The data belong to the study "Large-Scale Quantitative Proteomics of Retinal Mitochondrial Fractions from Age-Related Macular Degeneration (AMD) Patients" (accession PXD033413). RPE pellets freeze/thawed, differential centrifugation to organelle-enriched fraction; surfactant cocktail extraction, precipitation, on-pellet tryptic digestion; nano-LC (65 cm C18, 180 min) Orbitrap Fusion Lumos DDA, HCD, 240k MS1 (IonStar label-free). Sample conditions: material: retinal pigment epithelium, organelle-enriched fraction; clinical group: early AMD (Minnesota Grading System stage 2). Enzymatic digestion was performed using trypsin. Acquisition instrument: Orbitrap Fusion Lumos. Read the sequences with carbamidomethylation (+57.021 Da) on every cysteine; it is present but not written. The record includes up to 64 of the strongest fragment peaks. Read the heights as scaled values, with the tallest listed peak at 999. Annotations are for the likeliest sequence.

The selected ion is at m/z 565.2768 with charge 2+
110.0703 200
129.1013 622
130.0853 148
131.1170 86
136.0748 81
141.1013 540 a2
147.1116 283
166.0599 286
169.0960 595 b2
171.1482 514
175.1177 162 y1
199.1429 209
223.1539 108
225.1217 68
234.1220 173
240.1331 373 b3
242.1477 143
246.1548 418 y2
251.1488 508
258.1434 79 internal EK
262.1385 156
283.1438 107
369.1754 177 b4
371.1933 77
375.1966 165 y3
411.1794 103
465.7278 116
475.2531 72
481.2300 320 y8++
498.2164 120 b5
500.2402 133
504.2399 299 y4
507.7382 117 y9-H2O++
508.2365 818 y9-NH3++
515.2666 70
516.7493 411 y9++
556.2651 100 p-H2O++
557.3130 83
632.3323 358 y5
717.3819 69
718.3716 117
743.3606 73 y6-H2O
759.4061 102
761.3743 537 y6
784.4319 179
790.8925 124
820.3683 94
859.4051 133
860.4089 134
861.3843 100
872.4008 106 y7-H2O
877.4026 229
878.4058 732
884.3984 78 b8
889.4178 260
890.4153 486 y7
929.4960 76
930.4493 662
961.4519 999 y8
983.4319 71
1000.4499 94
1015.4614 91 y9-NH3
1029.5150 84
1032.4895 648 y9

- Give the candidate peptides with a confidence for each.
  - PAAEEKEEAR (confidence 0.99)

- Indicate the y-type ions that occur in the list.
  y1, y2, y3, y4, y5, y6, y7, y8 and y9.

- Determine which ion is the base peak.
  You are looking at y8 at m/z 961.4519, which corresponds to the last 8 residues (AEEKEEAR), charge 1+.

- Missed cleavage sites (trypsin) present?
  1 missed, following K6.

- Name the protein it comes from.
  Large neutral amino acids transporter small subunit 1 (SLC7A5, Q01650), residues 14 to 23.